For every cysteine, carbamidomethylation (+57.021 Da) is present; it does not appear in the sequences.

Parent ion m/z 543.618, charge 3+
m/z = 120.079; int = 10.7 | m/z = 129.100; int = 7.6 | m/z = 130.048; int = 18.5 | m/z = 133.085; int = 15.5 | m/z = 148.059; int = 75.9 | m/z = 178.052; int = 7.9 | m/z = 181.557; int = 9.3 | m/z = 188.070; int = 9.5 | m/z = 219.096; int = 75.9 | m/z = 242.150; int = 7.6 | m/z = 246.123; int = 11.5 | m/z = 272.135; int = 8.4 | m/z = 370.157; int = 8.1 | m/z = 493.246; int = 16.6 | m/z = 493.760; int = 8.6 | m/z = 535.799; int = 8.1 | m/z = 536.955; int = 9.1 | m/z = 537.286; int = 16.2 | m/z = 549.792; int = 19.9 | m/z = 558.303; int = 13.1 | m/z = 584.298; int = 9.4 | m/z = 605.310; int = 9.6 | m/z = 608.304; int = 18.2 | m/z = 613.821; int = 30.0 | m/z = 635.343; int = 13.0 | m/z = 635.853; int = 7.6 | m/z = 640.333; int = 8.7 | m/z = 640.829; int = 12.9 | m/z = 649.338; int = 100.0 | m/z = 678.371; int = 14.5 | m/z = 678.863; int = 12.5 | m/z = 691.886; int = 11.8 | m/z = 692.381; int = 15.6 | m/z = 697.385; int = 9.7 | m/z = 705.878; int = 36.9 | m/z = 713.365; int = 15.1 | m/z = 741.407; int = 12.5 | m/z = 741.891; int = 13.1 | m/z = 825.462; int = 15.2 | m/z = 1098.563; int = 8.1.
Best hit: KRDSPIQCIQAIAE
Reliability: 0.99
Next best: -
Modified residues: only the fixed ones
Formula: C68H117N21O23S
Monoisotopic mass: 1627.8352 Da
Explained intensity: 64%
Bonds covered: 8 of 13
From protein: Lactotransferrin (LTF, P02788)
Residues: 57-70
Taxon: Homo sapiens
Neutral mass: 1627.832 Da
Residues whose order the peaks leave open: K1-I6
Annotation: b11++ 649.338 | y1 148.059 | y2 219.096 | b12++ 705.878 | b10++ 613.821 | b9++ 549.792 | y1-H2O 130.048 | b8++ 493.246 | b7 825.462 | b11-NH3++ 640.829 | b13++ 741.407 | b6 697.385 | b10-NH3++ 605.310 | b11-H2O++ 640.333 | internal RD 272.135 | b9 1098.563 | internal IQ 242.150

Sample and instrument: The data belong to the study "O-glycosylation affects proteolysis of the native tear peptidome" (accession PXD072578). Organism of origin: Homo sapiens. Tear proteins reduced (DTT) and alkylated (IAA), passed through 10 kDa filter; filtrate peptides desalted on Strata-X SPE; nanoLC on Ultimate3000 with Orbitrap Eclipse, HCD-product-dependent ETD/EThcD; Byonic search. Conditions of this sample: material: tear fluid; extract: endogenous peptides (10 kDa filtrate). The samples were not digested with a protease. For these measurements the instrument was Orbitrap Eclipse and fragmentation was done by HCD.